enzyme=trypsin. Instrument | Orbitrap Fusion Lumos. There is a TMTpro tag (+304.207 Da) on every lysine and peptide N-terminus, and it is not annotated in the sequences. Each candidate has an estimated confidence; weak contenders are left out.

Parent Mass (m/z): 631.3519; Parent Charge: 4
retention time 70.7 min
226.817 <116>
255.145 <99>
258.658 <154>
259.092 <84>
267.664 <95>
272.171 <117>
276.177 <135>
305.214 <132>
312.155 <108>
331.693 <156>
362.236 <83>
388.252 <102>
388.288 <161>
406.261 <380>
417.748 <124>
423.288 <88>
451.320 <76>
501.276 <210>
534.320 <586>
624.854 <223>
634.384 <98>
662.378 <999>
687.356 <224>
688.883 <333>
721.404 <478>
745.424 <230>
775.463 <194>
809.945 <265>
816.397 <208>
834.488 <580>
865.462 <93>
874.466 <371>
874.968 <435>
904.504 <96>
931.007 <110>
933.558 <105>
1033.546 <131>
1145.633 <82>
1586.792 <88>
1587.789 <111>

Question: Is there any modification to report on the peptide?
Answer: No, none.

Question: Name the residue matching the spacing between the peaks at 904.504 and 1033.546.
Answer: The residue mass of glutamate (E) is 129.043, which matches the gap of 129.042.

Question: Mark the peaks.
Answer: 272.171 y2 +PR; 501.276 y4 +TQ; 687.356 y5 +W; 816.397 y6 +E; 624.854 y7^2 +K; 688.883 y8^2 +Q; 745.424 y9^2 +L; 809.945 y10^2 +E; 874.466 y11^2 +E; 931.007 y12^2 +I; 406.261 b1 +T; 534.320 b2 +Q; 662.378 b3 +Q; 775.463 b4 +I; 904.504 b5 +E; 1033.546 b6 +E; 255.145 y2-17; 865.462 y11-18^2; 634.384 a3; 259.092 int EE; 305.214 intact tag; 874.968 y11^2+i

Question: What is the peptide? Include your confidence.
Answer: {"TQQIEELQKEWTQPR": "firm"}

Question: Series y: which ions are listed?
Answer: y2, y4, y5, y6, y7, y8, y9, y10, y11 and y12.

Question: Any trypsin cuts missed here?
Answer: The count is 1, after K9.

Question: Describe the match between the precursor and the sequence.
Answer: Theory gives m/z 631.3519; the error is then 0.0 ppm.